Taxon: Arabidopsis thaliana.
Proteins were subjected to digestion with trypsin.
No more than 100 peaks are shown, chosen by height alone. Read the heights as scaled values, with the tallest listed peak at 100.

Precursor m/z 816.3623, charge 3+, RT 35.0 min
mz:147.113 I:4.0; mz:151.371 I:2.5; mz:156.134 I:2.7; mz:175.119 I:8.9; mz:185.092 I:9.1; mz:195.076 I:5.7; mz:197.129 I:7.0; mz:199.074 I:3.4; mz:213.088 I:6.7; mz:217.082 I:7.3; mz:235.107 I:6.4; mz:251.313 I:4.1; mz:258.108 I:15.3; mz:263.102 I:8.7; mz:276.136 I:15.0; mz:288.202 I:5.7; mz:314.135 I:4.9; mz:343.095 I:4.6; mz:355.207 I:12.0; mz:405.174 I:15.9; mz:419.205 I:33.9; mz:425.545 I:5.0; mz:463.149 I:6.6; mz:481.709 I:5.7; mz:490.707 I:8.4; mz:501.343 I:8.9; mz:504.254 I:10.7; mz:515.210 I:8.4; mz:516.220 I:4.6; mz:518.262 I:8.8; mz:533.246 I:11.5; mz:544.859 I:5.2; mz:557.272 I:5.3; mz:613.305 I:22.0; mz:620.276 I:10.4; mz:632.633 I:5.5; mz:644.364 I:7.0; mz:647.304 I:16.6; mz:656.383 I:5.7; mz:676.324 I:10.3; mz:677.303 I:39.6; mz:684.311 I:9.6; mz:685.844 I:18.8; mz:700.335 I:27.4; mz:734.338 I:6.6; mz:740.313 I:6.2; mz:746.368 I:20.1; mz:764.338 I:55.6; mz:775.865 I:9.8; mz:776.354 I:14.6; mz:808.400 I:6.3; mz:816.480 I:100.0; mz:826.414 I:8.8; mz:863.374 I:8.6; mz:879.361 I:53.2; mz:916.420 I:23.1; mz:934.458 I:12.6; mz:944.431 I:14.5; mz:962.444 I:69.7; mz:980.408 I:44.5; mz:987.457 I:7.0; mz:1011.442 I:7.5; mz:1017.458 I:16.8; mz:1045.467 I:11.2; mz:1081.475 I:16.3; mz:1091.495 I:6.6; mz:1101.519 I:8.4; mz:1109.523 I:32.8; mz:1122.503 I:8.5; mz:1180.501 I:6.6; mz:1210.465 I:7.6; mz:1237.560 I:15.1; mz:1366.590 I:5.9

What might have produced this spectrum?
VPSGYLESEFQETTDSGSNPM[Oxidation]R (confident, 99%)

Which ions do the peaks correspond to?
* 175.12 = y(1)
* 185.09 = internal-PS
* 197.13 = b(2)
* 217.08 = internal-ES
* 258.11 = internal-QE
* 355.21 = y(3)-CH4SO
* 405.17 = internal-EFQ
* 419.21 = y(3)
* 481.71 = y(9)-H2O^2
* 490.71 = y(9)^2
* 504.25 = b(5)
* 516.22 = y(4)-NH3
* 518.26 = internal-PSGYL
* 533.25 = y(4)
* 613.31 = y(6)-CH4SO
* 620.28 = y(5)
* 647.30 = internal-PSGYLE
* 677.30 = y(6)
* 700.34 = y(7)-CH4SO
* 746.37 = b(7)
* 764.34 = y(7)
* 879.36 = y(8)
* 944.43 = b(9)-H2O
* 962.44 = b(9)
* 980.41 = y(9)
* 1017.46 = y(10)-CH4SO
* 1081.48 = y(10)
* 1091.50 = b(10)-H2O
* 1109.52 = b(10)
* 1237.56 = b(11)
* 1366.59 = b(12)